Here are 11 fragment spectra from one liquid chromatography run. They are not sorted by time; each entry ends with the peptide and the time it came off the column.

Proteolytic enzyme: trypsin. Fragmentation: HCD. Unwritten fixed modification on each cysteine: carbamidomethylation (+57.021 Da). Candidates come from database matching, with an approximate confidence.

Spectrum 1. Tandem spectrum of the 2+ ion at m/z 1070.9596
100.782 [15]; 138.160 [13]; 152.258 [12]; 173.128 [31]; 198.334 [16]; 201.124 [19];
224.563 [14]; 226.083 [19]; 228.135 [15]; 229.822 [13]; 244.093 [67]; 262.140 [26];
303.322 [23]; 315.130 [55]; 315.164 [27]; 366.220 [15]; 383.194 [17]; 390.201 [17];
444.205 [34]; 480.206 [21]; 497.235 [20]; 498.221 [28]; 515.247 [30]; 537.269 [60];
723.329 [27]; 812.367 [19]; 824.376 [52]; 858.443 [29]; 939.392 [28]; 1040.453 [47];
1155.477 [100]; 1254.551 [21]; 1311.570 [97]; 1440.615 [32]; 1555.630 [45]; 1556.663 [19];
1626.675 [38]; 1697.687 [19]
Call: SLNEAADEGVDTDTGEFQDK (prob. 99%)
Peak assignments: 1155.477: y10, 1311.570: y12, 244.093: internal NE, 537.269: y4, 315.130: internal NEA, 824.376: y7, 1040.453: y9, 1555.630: y14, 1626.675: y15, 444.205: b4, 1440.615: y13, 173.128: a2, 515.247: b5, 498.221: b5-NH3, 939.392: y8, 315.164: b3, 723.329: y6, 262.140: y2, 1254.551: y11, 497.235: b5-H2O, 226.083: internal NE-H2O, 201.124: b2, 390.201: y3, 228.135: internal LN
tR = 73.2 min

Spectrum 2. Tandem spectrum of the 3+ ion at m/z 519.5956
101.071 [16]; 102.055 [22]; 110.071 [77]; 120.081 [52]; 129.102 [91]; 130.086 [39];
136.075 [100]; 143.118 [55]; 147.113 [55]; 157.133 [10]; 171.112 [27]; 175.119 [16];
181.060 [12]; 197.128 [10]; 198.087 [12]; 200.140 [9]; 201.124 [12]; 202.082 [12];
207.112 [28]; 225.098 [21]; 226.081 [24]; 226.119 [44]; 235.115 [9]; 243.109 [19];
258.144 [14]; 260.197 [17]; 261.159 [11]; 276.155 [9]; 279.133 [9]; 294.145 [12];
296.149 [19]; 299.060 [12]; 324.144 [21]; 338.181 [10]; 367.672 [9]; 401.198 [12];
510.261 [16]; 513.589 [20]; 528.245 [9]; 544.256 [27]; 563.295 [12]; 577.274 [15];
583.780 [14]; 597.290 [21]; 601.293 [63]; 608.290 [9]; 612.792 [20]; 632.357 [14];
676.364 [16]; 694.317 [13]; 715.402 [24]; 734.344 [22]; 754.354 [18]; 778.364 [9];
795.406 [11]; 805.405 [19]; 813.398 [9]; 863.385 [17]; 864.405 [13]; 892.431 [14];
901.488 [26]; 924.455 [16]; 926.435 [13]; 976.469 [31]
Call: QNLPQLEHSSFEK (prob. 99%)
Peak assignments: 129.102: y1-H2O, 110.071: imm H, 601.293: y10 2+, 147.113: y1, 120.081: imm F, 226.119: internal PQ, 130.086: y1-NH3, 976.469: y8, 544.256: y9-NH3 2+, 226.081: b2-NH3, 102.055: imm E, 734.344: y6, 225.098: b2-H2O, 597.290: y5, 513.589: p-H2O 3+, 243.109: b2, 805.405: b7-H2O, 863.385: y7, 101.071: a1, 510.261: y4, 258.144: y2-H2O, 563.295: b5-H2O, 401.198: y10 3+, 338.181: b3-H2O, 276.155: y2, 367.672: y6 2+
tR = 61.2 min

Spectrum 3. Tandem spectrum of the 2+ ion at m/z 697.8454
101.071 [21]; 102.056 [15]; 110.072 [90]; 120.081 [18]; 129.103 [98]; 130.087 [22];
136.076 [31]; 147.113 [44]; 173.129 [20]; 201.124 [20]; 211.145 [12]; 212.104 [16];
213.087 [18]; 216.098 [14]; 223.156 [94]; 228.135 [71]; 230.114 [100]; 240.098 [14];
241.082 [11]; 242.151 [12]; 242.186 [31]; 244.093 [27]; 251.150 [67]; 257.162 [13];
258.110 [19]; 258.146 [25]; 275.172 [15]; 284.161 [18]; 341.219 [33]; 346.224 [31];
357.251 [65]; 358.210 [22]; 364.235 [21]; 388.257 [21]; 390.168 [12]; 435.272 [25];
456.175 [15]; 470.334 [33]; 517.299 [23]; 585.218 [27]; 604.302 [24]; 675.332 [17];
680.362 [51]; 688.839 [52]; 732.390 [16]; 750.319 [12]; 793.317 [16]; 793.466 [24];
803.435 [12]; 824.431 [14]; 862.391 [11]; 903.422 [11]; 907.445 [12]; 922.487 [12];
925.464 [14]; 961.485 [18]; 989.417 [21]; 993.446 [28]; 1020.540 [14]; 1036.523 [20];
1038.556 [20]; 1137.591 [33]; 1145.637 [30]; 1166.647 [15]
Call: QETNELYELQK (prob. 99%)
Peak assignments: 230.114: a2, 129.103: y1-H2O, 688.839: p-H2O 2+, 680.362: y5, 147.113: y1, 1137.591: y9, 136.076: imm Y, 585.218: b5-NH3, 258.146: y2-NH3, 517.299: y4, 130.087: y1-NH3, 989.417: b8-H2O, 388.257: y3, 101.071: a1, 1036.523: y8, 258.110: b2, 456.175: b4-NH3, 275.172: y2, 102.056: imm E, 240.098: b2-H2O, 257.162: y2-H2O, 922.487: y7, 241.082: b2-NH3
tR = 66.2 min

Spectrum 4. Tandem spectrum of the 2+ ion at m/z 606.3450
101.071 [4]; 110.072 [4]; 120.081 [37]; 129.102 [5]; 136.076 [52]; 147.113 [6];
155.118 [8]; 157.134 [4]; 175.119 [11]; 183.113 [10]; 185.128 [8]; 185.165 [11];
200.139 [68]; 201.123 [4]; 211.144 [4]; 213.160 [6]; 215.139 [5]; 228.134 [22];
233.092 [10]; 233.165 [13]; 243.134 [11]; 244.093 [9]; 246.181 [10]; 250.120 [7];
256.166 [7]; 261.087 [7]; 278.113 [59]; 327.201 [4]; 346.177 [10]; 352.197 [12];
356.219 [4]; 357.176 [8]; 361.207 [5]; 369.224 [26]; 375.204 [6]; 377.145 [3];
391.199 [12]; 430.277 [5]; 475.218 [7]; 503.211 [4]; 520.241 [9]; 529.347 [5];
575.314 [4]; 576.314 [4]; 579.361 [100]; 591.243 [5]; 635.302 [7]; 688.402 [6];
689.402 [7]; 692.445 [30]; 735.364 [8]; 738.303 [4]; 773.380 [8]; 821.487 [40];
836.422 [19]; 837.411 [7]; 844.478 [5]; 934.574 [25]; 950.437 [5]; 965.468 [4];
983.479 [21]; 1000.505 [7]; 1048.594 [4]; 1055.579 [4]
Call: YNIELPLPPR (prob. 99%)
Peak assignments: 579.361: y5, 200.139: internal NI-CO, 278.113: b2, 136.076: imm Y, 821.487: y7, 692.445: y6, 369.224: y3, 934.574: y8, 228.134: internal NI, 391.199: b3, 352.197: y3-NH3, 243.134: internal IE, 175.119: y1, 520.241: b4, 357.176: internal NIE, 261.087: b2-NH3, 250.120: a2, 215.139: internal IE-CO, 503.211: b4-NH3, 356.219: internal IEL, 211.144: internal LP
tR = 100.0 min

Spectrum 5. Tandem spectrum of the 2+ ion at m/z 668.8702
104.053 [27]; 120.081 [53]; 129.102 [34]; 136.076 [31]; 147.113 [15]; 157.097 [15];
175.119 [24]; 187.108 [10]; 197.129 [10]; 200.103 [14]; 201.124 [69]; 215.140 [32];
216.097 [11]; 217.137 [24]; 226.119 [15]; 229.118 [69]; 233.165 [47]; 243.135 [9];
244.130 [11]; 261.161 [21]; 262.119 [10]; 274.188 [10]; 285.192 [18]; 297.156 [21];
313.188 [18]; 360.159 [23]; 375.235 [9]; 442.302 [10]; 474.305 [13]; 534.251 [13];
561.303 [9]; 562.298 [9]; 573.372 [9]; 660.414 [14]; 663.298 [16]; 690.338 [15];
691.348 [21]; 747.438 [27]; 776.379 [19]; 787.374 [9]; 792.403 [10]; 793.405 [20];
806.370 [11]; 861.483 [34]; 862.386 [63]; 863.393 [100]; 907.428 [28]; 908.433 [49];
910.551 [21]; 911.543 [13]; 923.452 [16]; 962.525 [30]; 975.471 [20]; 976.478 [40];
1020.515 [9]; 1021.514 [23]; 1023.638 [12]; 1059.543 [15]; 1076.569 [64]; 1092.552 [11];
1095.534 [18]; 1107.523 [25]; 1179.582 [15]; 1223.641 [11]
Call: IFNTNSSVVSLR (prob. 90%)
Peak assignments: 1076.569: y10, 120.081: imm F, 233.165: a2, 861.483: y8, 962.525: y9, 747.438: y7, 175.119: y1, 261.161: b2, 1059.543: y10-NH3, 660.414: y6, 474.305: y4, 1223.641: y11, 375.235: y3, 573.372: y5
Likely also present: DIMIGDEASEVR (2+, m/z 667.81): 229.118: b2, 274.188: y2, 360.159: b3, 561.303: y5, 690.338: y6, 975.471: y9
tR = 80.2 min

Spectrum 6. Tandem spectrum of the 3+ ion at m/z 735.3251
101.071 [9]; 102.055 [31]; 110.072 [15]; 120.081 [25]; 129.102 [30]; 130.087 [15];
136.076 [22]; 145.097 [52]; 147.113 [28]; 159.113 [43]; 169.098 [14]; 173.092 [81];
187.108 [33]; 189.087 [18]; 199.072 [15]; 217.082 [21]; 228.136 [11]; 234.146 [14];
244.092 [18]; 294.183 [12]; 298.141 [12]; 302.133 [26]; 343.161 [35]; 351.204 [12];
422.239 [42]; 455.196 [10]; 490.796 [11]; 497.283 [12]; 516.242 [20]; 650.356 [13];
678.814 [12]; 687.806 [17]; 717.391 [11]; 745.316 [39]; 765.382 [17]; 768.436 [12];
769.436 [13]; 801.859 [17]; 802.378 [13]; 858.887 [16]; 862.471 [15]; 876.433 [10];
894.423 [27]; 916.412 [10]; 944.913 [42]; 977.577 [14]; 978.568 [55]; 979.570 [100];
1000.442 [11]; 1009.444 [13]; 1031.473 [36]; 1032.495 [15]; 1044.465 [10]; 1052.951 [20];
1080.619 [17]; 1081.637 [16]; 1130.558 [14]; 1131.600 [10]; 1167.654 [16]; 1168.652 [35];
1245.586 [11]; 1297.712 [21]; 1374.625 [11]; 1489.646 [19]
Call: VSEGDNLDEDVHEDLDAGFK (prob. 99%)
Peak assignments: 159.113: a2, 422.239: y4, 944.913: y17 2+, 745.316: y13 2+, 1031.473: y9, 343.161: internal DNL, 187.108: b2, 102.055: imm E, 129.102: y1-H2O, 147.113: y1, 894.423: y8, 120.081: imm F, 217.082: internal SE, 516.242: y9 2+, 1052.951: y19 2+, 1489.646: y13, 244.092: internal DAG, 189.087: internal SE-CO, 687.806: y12 2+, 765.382: y7, 801.859: y14 2+, 858.887: y15 2+, 110.072: imm H, 199.072: internal SE-H2O, 130.087: y1-NH3, 1130.558: y10, 169.098: b2-H2O, 1009.444: y18 2+, 650.356: y6, 298.141: b3-H2O, 351.204: y3, 678.814: y12-H2O 2+, 294.183: y2, 228.136: internal NL, 1245.586: y11, 1000.442: y18-H2O 2+, 1374.625: y12, 916.412: y16 2+
tR = 87.8 min

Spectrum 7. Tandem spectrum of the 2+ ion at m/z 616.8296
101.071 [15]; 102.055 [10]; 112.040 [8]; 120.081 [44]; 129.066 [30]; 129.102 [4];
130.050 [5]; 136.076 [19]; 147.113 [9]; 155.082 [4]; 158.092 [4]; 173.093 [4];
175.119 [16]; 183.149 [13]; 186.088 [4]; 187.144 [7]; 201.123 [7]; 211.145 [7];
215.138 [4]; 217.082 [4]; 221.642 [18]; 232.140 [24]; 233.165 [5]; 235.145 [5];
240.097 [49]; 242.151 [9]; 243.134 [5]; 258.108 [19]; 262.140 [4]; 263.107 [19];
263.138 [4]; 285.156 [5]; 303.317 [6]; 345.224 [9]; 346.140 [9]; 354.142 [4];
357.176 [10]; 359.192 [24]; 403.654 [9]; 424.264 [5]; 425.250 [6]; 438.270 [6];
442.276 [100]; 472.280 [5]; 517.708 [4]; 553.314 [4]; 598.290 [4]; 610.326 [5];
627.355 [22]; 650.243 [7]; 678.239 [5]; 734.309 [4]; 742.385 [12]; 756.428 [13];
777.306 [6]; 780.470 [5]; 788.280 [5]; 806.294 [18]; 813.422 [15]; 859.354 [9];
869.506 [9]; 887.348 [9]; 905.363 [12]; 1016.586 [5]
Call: DTFLGNLLPDK (prob. 99%)
Peak assignments: 120.081: imm F, 359.192: y3, 756.428: y7, 346.140: b3-H2O, 869.506: y8, 147.113: y1, 1016.586: y9, 472.280: y4, 129.102: y1-H2O, 217.082: b2, 262.140: y2
tR = 115.1 min

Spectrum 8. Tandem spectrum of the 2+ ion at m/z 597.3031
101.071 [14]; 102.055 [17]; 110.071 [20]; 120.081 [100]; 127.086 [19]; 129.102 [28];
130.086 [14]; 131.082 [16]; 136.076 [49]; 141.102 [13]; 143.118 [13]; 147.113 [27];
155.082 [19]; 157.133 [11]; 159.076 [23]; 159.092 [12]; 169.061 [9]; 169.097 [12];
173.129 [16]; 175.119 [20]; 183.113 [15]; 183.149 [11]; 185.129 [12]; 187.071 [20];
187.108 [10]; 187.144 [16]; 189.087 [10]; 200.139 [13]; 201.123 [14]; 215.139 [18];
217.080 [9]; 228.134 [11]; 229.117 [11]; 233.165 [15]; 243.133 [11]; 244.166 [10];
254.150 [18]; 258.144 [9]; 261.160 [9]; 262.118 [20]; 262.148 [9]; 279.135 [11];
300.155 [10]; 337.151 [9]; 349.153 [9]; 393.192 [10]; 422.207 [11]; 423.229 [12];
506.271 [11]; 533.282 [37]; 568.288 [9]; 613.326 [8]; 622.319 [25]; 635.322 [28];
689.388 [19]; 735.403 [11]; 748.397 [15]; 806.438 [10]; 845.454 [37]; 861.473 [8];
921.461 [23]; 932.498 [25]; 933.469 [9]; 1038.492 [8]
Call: FNSPIEISMR (prob. 99%)
Peak assignments: 120.081: imm F, 845.454: y7, 635.322: y5, 932.498: y8, 175.119: y1, 262.118: b2, 102.055: imm E, 748.397: y6, 423.229: y7 2+, 506.271: y4, 393.192: y3, 349.153: b3
tR = 89.6 min

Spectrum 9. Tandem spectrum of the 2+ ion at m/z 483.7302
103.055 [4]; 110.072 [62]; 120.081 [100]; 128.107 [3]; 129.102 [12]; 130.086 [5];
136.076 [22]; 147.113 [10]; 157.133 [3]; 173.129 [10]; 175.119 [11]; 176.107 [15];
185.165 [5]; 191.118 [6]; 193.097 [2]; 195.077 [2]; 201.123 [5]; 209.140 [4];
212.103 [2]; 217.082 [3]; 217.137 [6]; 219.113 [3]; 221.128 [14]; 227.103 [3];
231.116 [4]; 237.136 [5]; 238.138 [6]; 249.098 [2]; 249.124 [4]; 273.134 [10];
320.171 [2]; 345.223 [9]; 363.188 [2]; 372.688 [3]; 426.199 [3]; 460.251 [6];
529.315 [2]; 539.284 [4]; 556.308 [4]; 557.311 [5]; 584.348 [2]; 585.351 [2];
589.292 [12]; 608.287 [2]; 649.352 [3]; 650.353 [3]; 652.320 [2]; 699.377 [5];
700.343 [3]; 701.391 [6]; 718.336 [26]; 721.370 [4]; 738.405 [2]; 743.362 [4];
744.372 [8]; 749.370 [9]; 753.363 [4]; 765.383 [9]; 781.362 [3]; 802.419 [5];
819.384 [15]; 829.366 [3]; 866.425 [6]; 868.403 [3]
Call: FTEEDAVR (prob. 99%)
Peak assignments: 120.081: imm F, 718.336: y6, 819.384: y7, 221.128: a2, 589.292: y5, 175.119: y1, 345.223: y3, 460.251: y4, 249.124: b2, 231.116: b2-H2O
tR = 45.0 min

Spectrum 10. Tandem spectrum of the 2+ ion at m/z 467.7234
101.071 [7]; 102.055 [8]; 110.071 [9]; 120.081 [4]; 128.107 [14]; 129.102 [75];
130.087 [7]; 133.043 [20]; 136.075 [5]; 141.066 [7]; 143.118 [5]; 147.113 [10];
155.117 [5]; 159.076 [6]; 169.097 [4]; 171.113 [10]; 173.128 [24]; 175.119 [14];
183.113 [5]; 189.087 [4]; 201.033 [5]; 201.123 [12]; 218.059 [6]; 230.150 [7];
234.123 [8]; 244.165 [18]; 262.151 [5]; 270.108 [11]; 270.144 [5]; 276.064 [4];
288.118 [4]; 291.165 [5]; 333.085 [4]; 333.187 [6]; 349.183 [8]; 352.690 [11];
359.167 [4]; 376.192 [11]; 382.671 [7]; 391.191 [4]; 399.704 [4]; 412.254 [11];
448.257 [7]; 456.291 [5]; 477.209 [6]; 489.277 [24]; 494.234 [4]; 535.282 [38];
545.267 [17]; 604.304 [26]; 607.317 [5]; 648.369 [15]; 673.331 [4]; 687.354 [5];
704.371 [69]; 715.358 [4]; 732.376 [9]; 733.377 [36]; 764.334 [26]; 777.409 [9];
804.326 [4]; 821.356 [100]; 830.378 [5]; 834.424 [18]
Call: IGCDINSR (prob. 99%)
Peak assignments: 821.356: y7, 764.334: y6, 604.304: y5, 489.277: y4, 133.043: imm C(cam), 175.119: y1, 376.192: y3, 171.113: b2, 382.671: y6 2+, 262.151: y2, 143.118: a2, 359.167: y3-NH3, 804.326: y7-NH3, 333.085: internal GCD
tR = 36.0 min

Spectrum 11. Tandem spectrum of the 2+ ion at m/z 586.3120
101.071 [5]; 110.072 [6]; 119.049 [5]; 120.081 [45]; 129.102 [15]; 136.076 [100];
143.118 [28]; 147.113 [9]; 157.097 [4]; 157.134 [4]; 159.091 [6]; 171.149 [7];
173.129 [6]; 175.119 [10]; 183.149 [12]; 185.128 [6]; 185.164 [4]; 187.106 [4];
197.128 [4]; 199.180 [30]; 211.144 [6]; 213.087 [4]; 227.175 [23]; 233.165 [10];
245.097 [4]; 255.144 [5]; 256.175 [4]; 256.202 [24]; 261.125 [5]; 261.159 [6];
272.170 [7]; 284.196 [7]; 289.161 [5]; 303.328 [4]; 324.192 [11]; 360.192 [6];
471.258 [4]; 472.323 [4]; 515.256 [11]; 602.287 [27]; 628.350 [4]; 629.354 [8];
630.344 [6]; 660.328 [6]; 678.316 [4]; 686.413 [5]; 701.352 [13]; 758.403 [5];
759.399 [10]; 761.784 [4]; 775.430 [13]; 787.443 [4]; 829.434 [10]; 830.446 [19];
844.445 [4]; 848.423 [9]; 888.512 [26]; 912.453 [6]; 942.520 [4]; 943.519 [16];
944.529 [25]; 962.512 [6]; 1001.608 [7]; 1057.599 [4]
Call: (-17.03)-QVIFVSPENR (prob. 99%)
Peak assignments: 120.081: imm F, 602.287: y5, 701.352: y6, 324.192: b3, 515.256: y4, 175.119: y1, 848.423: y7, 101.071: imm Q, 289.161: y2, 471.258: b4
tR = 106.3 min